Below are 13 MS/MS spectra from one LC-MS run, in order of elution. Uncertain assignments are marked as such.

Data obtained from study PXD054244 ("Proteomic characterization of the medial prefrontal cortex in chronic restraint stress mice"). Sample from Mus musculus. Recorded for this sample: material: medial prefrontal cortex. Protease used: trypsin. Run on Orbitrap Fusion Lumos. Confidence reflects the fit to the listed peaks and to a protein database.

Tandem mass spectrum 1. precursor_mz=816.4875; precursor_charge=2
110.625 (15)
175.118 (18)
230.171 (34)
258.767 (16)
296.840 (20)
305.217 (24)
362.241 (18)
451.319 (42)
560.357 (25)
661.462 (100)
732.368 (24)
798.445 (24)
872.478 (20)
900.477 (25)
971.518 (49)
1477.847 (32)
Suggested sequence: (tmtpro)-GPESGPAAPLK(tmtpro) [90%]
From protein: SH3 and multiple ankyrin repeat domains protein 2 (Shank2, Q80Z38)
Annotated peaks: 451.319 [y1], 661.462 [y3], 362.241 [b1], 900.477 [b7], 971.518 [b8], 305.217 [intact tag]

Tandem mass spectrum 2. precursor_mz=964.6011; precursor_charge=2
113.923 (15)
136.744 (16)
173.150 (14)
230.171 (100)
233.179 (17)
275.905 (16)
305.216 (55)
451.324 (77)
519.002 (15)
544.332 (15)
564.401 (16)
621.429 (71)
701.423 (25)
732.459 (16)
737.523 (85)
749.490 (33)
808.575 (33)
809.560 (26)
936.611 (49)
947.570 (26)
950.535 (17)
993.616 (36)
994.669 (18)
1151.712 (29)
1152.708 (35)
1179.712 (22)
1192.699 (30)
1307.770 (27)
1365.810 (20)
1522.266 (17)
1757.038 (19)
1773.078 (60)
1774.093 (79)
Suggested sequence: (tmtpro)-K(tmtpro)AQGWQGLK(tmtpro) [99%]
From protein: Peptidyl-prolyl cis-trans isomerase D (Ppid, Q9CR16)
Annotated peaks: 451.324 [y1], 564.401 [y2], 621.429 [y3], 749.490 [y4], 737.523 [b1], 936.611 [b3], 993.616 [b4], 1179.712 [b5], 1307.770 [b6], 732.459 [y4-NH3], 1151.712 [a5], 305.216 [intact tag], 1152.708 [a5 iso1]

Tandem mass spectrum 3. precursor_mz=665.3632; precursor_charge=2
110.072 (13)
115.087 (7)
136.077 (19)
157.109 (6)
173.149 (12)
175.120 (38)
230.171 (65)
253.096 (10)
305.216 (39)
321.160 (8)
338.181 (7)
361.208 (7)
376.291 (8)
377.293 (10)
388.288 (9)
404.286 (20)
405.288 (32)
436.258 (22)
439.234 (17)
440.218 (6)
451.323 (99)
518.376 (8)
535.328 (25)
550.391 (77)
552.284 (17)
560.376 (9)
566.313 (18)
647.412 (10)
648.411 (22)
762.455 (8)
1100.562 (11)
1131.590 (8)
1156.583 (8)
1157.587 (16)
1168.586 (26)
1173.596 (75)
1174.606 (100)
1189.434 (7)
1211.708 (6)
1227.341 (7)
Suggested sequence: (tmtpro)-MVLNETYR [95%]
From protein: CCR4-NOT transcription complex subunit 1 (Cnot1, Q6ZQ08)
Annotated peaks: 175.120 [y1], 338.181 [y2], 439.234 [y3], 436.258 [b1], 535.328 [b2], 648.411 [b3], 762.455 [b4], 157.109 [y1-H2O], 321.160 [y2-NH3], 136.077 [Y immonium], 305.216 [intact tag]

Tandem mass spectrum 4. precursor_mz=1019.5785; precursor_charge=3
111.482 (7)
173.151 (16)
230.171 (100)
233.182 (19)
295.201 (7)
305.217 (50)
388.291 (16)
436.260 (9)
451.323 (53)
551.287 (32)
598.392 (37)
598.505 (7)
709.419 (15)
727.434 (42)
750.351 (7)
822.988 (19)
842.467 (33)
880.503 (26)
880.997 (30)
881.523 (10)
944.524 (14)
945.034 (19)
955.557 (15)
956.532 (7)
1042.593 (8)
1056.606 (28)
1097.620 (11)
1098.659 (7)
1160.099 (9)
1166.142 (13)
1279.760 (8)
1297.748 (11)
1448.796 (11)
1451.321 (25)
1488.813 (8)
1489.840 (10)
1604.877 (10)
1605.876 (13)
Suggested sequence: (tmtpro)-MDK(tmtpro)NK(tmtpro)DDQITLDEFK(tmtpro) [99%]
From protein: Visinin-like protein 1 (Vsnl1, P62761)
Annotated peaks: 451.323 [y1], 598.392 [y2], 727.434 [y3], 842.467 [y4], 955.557 [y5], 1056.606 [y6], 1297.748 [y8], 436.260 [b1], 551.287 [b2], 1097.620 [b4], 822.988 [b6++], 880.503 [b7++], 944.524 [b8++], 709.419 [y3-H2O], 1042.593 [b10-H2O++], 305.217 [intact tag], 880.997 [b7++ iso1], 945.034 [b8++ iso1]

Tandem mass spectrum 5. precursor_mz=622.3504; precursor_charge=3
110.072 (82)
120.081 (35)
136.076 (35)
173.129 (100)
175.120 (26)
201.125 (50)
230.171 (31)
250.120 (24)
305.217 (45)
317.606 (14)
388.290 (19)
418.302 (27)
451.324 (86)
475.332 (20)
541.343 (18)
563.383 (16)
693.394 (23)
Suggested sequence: not identified

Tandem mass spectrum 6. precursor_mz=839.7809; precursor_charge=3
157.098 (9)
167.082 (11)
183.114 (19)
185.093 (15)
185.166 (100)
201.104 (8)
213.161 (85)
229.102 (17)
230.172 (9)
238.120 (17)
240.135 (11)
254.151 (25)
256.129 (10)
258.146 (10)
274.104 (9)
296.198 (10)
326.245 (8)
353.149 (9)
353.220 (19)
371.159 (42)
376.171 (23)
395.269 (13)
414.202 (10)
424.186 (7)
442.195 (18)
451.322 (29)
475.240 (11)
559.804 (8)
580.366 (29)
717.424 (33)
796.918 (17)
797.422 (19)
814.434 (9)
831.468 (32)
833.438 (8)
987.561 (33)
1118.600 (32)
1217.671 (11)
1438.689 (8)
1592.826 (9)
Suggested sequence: (tmtpro)-FM(ox)DRLLSLMVC(cam)NHEK(tmtpro) [50%] / (tmtpro)-FMDRLLSLM(ox)VC(cam)NHEK(tmtpro) [40%]
Too few site-determining ions to place the modification firmly.
From protein: Neurofibromin (Nf1, Q04690)
Annotated peaks (first sequence): 451.322 [y1], 580.366 [y2], 717.424 [y3], 831.468 [y4], 814.434 [y4-NH3]

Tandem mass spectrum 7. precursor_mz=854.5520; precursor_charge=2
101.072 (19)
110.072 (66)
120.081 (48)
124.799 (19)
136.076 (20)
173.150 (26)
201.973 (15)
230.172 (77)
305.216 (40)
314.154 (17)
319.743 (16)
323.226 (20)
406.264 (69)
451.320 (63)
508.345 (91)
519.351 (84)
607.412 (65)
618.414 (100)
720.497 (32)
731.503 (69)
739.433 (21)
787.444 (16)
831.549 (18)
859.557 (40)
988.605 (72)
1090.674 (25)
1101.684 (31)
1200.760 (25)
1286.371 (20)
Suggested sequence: (tmtpro)-TIVLQEIVGK(tmtpro) [99%]
From protein: Activin receptor type-1C (Acvr1c, Q8K348)
Annotated peaks: 451.320 [y1], 508.345 [y2], 607.412 [y3], 720.497 [y4], 1090.674 [y7], 406.264 [b1], 519.351 [b2], 618.414 [b3], 731.503 [b4], 859.557 [b5], 988.605 [b6], 1101.684 [b7], 1200.760 [b8], 101.072 [Q immonium], 305.216 [intact tag]

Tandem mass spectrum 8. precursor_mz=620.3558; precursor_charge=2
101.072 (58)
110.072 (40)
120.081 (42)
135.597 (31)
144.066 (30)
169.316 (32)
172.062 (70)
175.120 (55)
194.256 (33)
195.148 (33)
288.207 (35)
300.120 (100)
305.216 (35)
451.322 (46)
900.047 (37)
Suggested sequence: no confident match

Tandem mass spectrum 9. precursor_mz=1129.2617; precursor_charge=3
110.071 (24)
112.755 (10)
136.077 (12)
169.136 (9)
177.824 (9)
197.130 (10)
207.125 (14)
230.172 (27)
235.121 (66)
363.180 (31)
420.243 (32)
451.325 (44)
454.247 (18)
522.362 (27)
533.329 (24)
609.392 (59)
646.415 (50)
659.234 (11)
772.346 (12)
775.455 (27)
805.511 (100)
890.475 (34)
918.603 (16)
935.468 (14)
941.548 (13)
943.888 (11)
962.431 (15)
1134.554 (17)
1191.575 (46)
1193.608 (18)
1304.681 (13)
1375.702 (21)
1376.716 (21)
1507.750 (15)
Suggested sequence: (tmtpro)-DIIEDEDGIAMPHQWLEGNLPVSAK(tmtpro) [99%]
From protein: Diacylglycerol kinase delta (Dgkd, E9PUQ8)
Annotated peaks: 451.325 [y1], 522.362 [y2], 609.392 [y3], 805.511 [y5], 918.603 [y6], 420.243 [b1], 533.329 [b2], 646.415 [b3], 775.455 [b4], 890.475 [b5], 1134.554 [b7], 1191.575 [b8], 1375.702 [b10], 169.136 [internal PV-CO], 197.130 [internal PV], 207.125 [internal PH-CO], 235.121 [internal PH], 363.180 [internal PHQ], 110.071 [H immonium], 1376.716 [b10 iso1]

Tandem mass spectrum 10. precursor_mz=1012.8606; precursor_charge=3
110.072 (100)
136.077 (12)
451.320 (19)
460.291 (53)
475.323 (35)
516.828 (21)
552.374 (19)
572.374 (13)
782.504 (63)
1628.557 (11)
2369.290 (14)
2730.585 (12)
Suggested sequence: (tmtpro)-GLPPLHIYWMNIELEHIEQDER [60%] / something else [40%]
Annotated peaks: 475.323 [b2], 572.374 [b3], 782.504 [b5], 460.291 [b6++], 516.828 [b7++], 110.072 [H immonium], 136.077 [Y immonium]

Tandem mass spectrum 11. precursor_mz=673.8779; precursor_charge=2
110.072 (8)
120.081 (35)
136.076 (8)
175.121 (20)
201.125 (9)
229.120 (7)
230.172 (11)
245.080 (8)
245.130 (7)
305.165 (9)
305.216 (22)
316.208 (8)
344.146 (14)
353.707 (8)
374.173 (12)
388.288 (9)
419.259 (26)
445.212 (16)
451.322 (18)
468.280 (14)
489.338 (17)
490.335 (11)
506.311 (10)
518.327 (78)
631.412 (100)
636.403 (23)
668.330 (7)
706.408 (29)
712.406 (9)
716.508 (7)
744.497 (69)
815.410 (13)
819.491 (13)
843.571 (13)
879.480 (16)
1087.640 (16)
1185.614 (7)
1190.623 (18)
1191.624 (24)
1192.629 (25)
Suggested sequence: (tmtpro)-YPFEALFR [50%] / something else [50%]
Annotated peaks: 175.121 [y1], 506.311 [y4], 879.480 [y7], 468.280 [b1], 712.406 [b3], 305.165 [y2-NH3], 120.081 [F immonium], 136.076 [Y immonium], 305.216 [intact tag]

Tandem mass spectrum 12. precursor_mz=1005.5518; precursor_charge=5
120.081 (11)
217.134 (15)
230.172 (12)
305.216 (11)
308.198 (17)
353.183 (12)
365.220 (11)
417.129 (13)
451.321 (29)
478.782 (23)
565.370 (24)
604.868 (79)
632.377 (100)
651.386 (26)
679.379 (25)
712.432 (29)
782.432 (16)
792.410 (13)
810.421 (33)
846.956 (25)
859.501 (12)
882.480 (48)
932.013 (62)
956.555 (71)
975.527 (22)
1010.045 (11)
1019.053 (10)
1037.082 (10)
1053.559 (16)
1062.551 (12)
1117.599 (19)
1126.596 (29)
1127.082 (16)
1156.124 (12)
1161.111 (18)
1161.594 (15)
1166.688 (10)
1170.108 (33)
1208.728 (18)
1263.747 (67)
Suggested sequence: (tmtpro)-SQQQK(tmtpro)PEEEAVSSSQSPTATEIPGPLGSGLMPPLPFFNK(tmtpro) [90%]
From protein: Reticulon-1 (Rtn1, Q8K0T0)
Annotated peaks: 451.321 [y1], 565.370 [y2], 712.432 [y3], 859.501 [y4], 956.555 [y5], 478.782 [y5++], 1166.688 [y7], 1263.747 [y8], 632.377 [y8++], 1037.082 [y17++], 1208.728 [b5], 604.868 [b5++], 782.432 [b8++], 846.956 [b9++], 882.480 [b10++], 932.013 [b11++], 975.527 [b12++], 1019.053 [b13++], 1062.551 [b14++], 1126.596 [b15++], 1170.108 [b16++], 1010.045 [b13-H2O++], 1053.559 [b14-H2O++], 1161.111 [b16-H2O++], 1161.594 [b16-NH3++], 308.198 [internal PPL], 365.220 [internal IPGP], 120.081 [F immonium], 305.216 [intact tag]

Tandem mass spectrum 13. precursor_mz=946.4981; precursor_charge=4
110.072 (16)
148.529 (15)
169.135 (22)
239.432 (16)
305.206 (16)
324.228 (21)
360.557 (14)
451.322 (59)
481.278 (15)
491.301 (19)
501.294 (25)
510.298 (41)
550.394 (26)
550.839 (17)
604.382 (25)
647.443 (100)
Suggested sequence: (tmtpro)-WISLNTVALVTDNAVYHWSMEGESQPVK(tmtpro) [60%] / something else [40%]
Annotated peaks: 451.322 [y1], 550.394 [y2], 647.443 [y3], 324.228 [y3++], 491.301 [b1], 604.382 [b2], 110.072 [H immonium]